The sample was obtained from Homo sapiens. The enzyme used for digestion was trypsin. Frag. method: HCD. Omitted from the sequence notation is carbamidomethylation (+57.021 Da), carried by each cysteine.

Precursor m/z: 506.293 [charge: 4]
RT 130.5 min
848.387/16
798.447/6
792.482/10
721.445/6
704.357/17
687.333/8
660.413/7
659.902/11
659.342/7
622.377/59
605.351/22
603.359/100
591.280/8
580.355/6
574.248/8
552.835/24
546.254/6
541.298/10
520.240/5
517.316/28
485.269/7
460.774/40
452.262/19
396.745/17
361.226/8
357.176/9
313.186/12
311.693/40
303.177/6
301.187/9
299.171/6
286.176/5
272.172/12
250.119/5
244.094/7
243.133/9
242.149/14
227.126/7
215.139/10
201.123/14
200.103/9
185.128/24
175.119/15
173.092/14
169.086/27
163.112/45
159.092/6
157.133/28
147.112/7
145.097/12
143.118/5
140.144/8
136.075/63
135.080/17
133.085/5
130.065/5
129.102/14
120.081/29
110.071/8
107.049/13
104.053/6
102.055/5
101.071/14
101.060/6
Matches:
1. LALENYITALQAVPPRPR	very strong
PTMs: none | Intensity explained: 70% | Bond coverage: 13 of 17 | Order not fixed by the main ion series: L1-A2, L3-E4, P14-R16
Identified fragments:
* 603.36 = y11²⁺
* 136.08 = Y immonium
* 622.38 = y5
* 460.77 = y8²⁺
* 311.69 = y5²⁺
* 157.13 = a2
* 517.32 = y9²⁺
* 552.84 = y10²⁺
* 185.13 = b2
* 605.35 = y5-NH3
* 452.26 = y8-NH3²⁺
* 704.36 = b6
* 396.75 = y7²⁺
* 175.12 = y1
* 242.15 = internal LQ
* 173.09 = internal TA
* 101.07 = Q immonium
* 145.10 = internal TA-CO
* 313.19 = internal ALQ
* 272.17 = y2
* 659.90 = y12²⁺
* 215.14 = internal IT
* 792.48 = y7
* 541.30 = b5
* 200.10 = internal QA
* 243.13 = internal LE
* 357.18 = internal LEN
* 361.23 = y6²⁺
* 687.33 = b6-NH3
* 244.09 = internal EN
* 798.45 = y14²⁺
* 299.17 = internal QAV
* 303.18 = y5-NH3²⁺
* 721.45 = y6
* 520.24 = internal LENY
* 286.18 = internal ITA
* 102.06 = E immonium